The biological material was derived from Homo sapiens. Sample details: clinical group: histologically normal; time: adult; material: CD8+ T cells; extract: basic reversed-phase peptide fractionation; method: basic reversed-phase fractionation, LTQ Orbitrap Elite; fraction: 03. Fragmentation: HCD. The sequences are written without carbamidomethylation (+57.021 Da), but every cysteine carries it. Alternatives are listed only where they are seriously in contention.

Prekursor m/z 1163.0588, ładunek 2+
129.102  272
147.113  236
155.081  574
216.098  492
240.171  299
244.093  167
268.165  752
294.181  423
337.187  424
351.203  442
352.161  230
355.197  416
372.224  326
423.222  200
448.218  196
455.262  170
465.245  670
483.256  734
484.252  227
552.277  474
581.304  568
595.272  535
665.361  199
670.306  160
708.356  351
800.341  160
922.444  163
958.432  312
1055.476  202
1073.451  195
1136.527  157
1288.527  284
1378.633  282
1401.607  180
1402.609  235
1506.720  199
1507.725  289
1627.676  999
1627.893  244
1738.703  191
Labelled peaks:
- 147.113: y1
- 294.181: y2
- 423.222: y3
- 595.272: y5
- 708.356: y6
- 216.098: b2
- 483.256: b5
- 129.102: y1-H2O
- 1055.476: y9-H2O
- 352.161: b4-H2O
- 465.245: b5-H2O
- 552.277: b6-H2O
- 455.262: a5
- 268.165: internal PGL
- 355.197: internal PGLS
- 670.306: internal PELSQD
Best hit: SQPGLSQPELSQDSYLGDEFK (highly likely)
Modified residues: none
Elemental formula: C101H153N25O38
Calculated mass: 2324.0808 Da
Bonds covered: 7 of 20
Species: Homo sapiens
Neutral mass: 2324.103 Da
Residues the ladder does not order: S1-Q2, P3-L5, S6-Y15, G17-D18